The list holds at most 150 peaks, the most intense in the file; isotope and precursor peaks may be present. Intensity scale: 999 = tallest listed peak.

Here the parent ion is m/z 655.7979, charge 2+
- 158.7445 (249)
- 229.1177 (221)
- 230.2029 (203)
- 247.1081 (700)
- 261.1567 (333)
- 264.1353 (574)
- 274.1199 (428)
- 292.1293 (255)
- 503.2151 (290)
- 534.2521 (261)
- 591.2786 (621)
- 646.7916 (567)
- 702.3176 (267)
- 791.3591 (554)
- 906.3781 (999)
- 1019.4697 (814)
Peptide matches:
1. QYIDAEGASDNK (confidence 0.99)
Modified residues: none
Elemental formula: C54H83N15O23
Monoisotopic mass: 1309.5786 Da
Intensity explained: 84%
Cleavages seen: 6 of 11
Protein: Thioredoxin-like protein 1 (BV898_00565, A0A1W0XDU0)
Residues: 104-115
Species: Hypsibius exemplaris
Precursor neutral mass: 1309.581 Da
Annotation: internal ID = 229.1177, y2 = 261.1567, a2 = 264.1353, b2-H2O = 274.1199, b2 = 292.1293, b4-NH3 = 503.2151, y5 = 534.2521, b5 = 591.2786, prec-H2O^2 = 646.7916, b6-H2O = 702.3176, y8 = 791.3591, y9 = 906.3781, y10 = 1019.4697

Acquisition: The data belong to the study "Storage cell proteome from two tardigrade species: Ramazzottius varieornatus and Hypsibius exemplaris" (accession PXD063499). The study covers Ramazzottius varieornatus and Hypsibius exemplaris. Protein cleavage by trypsin. Peptides were fragmented with HCD and the spectra were recorded on Orbitrap Exploris 480.